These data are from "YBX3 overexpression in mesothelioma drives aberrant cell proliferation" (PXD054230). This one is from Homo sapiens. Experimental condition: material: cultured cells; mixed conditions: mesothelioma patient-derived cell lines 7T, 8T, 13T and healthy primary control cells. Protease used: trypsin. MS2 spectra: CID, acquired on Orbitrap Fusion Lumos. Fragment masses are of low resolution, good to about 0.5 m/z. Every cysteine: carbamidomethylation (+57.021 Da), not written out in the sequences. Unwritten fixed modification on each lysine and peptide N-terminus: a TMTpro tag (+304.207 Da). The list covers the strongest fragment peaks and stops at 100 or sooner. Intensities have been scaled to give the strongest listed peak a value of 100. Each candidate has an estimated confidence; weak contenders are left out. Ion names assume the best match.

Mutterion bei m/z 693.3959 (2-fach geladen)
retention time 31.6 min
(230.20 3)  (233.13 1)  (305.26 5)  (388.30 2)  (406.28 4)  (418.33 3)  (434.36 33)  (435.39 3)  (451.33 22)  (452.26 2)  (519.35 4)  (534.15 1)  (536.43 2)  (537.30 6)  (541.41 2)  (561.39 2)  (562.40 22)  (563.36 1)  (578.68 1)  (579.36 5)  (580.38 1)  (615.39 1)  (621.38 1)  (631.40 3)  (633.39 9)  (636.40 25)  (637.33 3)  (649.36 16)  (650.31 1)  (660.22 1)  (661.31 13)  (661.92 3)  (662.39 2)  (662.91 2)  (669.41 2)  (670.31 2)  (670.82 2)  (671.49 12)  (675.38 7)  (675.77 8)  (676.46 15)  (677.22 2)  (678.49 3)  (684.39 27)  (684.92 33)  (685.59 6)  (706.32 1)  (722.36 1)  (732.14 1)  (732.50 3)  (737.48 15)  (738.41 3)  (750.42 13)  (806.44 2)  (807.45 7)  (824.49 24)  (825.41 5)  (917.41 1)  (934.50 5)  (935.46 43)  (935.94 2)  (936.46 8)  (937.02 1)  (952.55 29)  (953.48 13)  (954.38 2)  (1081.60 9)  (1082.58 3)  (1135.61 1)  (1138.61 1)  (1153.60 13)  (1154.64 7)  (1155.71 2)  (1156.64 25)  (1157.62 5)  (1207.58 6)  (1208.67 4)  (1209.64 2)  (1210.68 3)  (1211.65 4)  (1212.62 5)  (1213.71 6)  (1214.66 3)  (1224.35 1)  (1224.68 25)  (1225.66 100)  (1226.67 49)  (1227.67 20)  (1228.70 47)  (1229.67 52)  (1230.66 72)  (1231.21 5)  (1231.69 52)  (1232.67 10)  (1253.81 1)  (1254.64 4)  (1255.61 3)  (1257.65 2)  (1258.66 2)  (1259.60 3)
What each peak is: 451.33 y1 +K, 579.36 y2 +Q, 636.40 y3 +G, 737.48 y4 +T, 824.49 y5 +S, 952.55 y6 +Q, 434.36 b1 +E, 649.36 b3 +QS, 750.42 b4 +T, 935.46 b6 +GQ, 561.39 y2-H2O, 934.50 y6-H2O, 631.40 b3-H2O, 732.50 b4-H2O, 406.28 a1, 562.40 b2 or y2-NH3, 684.39 precursor-H2O^2, 435.39 b1+i, 452.26 y1+i, 580.38 y2+i, 637.33 y3+i, 650.31 b3+i, 738.41 y4+i, 825.41 y5+i, 953.48 y6+i
Likeliest peptide: EQSTGQK (99%)
Mods: only the fixed ones
Formula: C46[13C]14H102N12[15N]4O20
Calculated monoisotopic mass: 1384.7807 Da
Share of listed intensity explained: 31%
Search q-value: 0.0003
Source protein: Hypoxia up-regulated protein 1 (HYOU1, Q9Y4L1)
Observed mass: 1384.777 Da
Residues the ladder does not order: none